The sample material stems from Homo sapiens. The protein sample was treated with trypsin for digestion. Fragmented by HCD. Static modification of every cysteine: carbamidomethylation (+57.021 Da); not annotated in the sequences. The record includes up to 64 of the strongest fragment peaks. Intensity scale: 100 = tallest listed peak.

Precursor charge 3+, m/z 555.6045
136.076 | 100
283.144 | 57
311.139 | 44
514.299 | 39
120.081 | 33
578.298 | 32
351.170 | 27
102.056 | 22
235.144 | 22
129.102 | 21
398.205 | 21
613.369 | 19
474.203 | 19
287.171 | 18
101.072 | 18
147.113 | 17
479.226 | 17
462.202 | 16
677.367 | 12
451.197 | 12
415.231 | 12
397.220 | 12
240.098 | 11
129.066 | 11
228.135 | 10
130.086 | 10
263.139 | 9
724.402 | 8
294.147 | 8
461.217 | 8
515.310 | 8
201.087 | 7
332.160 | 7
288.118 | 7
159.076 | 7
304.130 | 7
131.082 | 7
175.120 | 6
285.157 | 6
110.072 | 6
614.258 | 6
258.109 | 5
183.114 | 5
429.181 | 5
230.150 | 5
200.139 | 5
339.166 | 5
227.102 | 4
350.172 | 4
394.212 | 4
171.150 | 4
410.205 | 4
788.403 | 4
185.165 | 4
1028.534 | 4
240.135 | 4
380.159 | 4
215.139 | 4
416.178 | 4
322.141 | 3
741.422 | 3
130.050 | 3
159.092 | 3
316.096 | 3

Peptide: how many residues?
14 residues long.

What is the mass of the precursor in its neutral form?
With 1.00728 as the proton mass, (m/z − 1.00728) × 3 = 1663.792 Da.

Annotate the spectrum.
immonium Q = 101.072, immonium E = 102.056, immonium F = 120.081, y1-H2O = 129.102, y1-NH3 = 130.086, int SA-CO = 131.082, immonium Y = 136.076, y1 = 147.113, int SA = 159.076, int QV-CO = 200.139, int AE = 201.087, int QV = 228.135, y2-CH4SO = 230.150, int YV-CO = 235.144, int EQ-H2O = 240.098, int EQ = 258.109, int YV = 263.139, a2 = 283.144, int VQG = 285.157, y3-CH4SO = 287.171, int SAE = 288.118, y2 = 294.147, b2 = 311.139, int YVS-H2O = 332.160, int YVS = 350.172, y3 = 351.170, int FYV = 410.205, y4-CH4SO = 415.231, int SAEQ = 416.178, y4-H2O = 461.217, y4-NH3 = 462.202, b3 = 474.203, y4 = 479.226, y5-CH4SO = 514.299, y5 = 578.298, y6-CH4SO = 613.369, y6 = 677.367, y7-CH4SO = 741.422, y7-NH3 = 788.403, y10-CH4SO = 1028.534

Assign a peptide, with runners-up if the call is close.
- YFYVSAEQVVQGM(+15.99)K	99%

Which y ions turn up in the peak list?
y1, y2, y3, y4, y5 and y6.